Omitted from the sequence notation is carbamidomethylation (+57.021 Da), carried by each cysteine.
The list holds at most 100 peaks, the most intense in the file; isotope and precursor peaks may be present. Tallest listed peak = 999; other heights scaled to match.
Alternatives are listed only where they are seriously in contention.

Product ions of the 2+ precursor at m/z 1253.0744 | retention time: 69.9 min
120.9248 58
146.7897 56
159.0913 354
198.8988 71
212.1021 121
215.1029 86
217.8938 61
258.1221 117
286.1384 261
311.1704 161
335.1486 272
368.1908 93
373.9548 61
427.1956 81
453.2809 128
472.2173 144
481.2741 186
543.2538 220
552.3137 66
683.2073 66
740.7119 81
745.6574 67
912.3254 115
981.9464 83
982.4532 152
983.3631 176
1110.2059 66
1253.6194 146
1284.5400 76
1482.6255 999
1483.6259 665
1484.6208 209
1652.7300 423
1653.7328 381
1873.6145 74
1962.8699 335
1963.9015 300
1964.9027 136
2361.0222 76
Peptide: DVAWAPNVGLPTSTIASCSQDCR
Posterior probability: 90%
Modifications: only the fixed ones
Chemical formula: C104H165N31O37S2
Error: -3.3 ppm
Bonds covered: 9 of 22
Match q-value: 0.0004
From protein: Protein SEC13 homolog (LOC116304898, A0A6P8IX73)
Stretches of unproven order: D1-V2, P6-V8, G9-L10, P11-I15, S17-D21, C22-R23
Annotated peaks: 159.0913 -> immonium W, 212.1021 -> PN internal, 215.1029 -> b_2+, 258.1221 -> AW internal, 286.1384 -> b_3+, 311.1704 -> PNV internal, 335.1486 -> y_2+, 368.1908 -> PNVG internal, 472.2173 -> b_4+, 481.2741 -> PNVGL internal, 543.2538 -> b_5+, 912.3254 -> y_7+, 981.9464 -> y_18++, 982.4532 -> y_18++ isotope, 983.3631 -> y_8+, 1482.6255 -> y_13+, 1483.6259 -> y_13+ isotope, 1484.6208 -> y_13+ 2nd isotope, 1652.7300 -> y_15+, 1653.7328 -> y_15+ isotope

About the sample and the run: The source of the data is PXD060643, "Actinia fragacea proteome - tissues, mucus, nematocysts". The specimen is from Actinia fragacea. Sample details: material: nematocysts; extract: SDT buffer protein extract, trypsin digest. For digestion, trypsin was used. Instrument for these spectra: Q Exactive HF.